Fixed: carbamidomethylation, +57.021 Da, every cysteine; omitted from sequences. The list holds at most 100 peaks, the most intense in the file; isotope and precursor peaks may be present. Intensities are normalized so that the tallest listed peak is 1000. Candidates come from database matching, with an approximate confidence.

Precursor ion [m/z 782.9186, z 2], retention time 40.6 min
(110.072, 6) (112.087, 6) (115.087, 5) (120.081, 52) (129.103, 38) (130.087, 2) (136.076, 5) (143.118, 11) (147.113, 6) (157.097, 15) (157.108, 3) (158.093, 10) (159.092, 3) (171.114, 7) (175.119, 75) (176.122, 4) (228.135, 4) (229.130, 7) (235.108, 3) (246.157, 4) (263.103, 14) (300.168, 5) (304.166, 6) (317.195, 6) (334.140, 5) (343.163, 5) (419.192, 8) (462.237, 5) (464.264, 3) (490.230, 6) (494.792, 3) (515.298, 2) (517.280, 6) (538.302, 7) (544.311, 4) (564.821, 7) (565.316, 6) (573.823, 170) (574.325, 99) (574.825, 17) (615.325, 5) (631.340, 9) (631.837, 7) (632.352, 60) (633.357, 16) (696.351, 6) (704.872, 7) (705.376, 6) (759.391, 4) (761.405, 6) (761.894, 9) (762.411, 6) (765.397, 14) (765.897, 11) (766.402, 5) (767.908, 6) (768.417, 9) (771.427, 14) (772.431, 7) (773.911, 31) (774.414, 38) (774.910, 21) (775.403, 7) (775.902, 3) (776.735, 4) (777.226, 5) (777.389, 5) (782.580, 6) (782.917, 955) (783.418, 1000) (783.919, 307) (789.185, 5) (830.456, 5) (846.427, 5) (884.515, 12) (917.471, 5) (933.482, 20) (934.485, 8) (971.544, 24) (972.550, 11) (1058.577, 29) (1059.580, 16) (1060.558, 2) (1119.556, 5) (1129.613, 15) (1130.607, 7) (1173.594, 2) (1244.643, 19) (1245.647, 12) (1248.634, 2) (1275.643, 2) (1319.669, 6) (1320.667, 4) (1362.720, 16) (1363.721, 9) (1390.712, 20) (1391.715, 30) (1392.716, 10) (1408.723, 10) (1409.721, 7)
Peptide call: GVFDASSLRPAFAAR [almost certain]
PTMs: none | Calculated monoisotopic mass: 1563.8158 Da | Explained intensity: 95% | Bond coverage: 11 of 14 | Residues whose order the peaks leave open: G1-V2, S7-L8, P10-A11
Peak labels:
112.087 immonium R-NH3
120.081 immonium F
129.103 a2
157.097 b2
157.108 y1-H2O
158.093 y1-NH3
175.119 y1
176.122 y1 M+1
229.130 y2-NH3
235.108 internal FD-CO
246.157 y2
263.103 internal FD
300.168 y3-NH3
304.166 b3
317.195 y3
334.140 internal FDA
419.192 b4
462.237 a5
464.264 y4
490.230 b5
494.792 y9(2+)
538.302 y10(2+)
564.821 y11-H2O(2+)
565.316 y11-NH3(2+)
573.823 y11(2+)
574.325 y11(2+) M+1
574.825 y11(2+) M+2
615.325 y6-NH3
631.340 y12(2+)
631.837 y12(2+) M+1
632.352 y6
633.357 y6 M+1
696.351 y13-NH3(2+)
704.872 y13(2+)
705.376 y13(2+) M+1
771.427 y7-NH3
772.431 y7-NH3 M+1
773.911 prec-H2O(2+)
774.414 prec-NH3(2+)
774.910 prec-NH3(2+) M+1
777.389 b8
782.917 prec(2+)
783.418 prec(2+) M+1
783.919 prec(2+) M+2
884.515 y8-NH3
933.482 b9
934.485 b9 M+1
971.544 y9-NH3
972.550 y9-NH3 M+1
1058.577 y10-NH3
1059.580 y10-NH3 M+1
1129.613 y11-NH3
1130.607 y11-NH3 M+1
1244.643 y12-NH3
1245.647 y12-NH3 M+1
1248.634 b12
1319.669 b13
1320.667 b13 M+1
1362.720 a14
1363.721 a14 M+1
1390.712 b14
1391.715 y13-NH3
1392.716 y13-NH3 M+1
1408.723 y13
1409.721 y13 M+1

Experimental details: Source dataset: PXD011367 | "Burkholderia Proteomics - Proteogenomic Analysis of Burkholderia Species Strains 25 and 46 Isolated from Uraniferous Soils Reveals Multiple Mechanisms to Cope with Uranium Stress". Sample origin: Burkholderia sp. H5.7(2011). Digestion of the proteins employed trypsin. Which instrument? Q Exactive.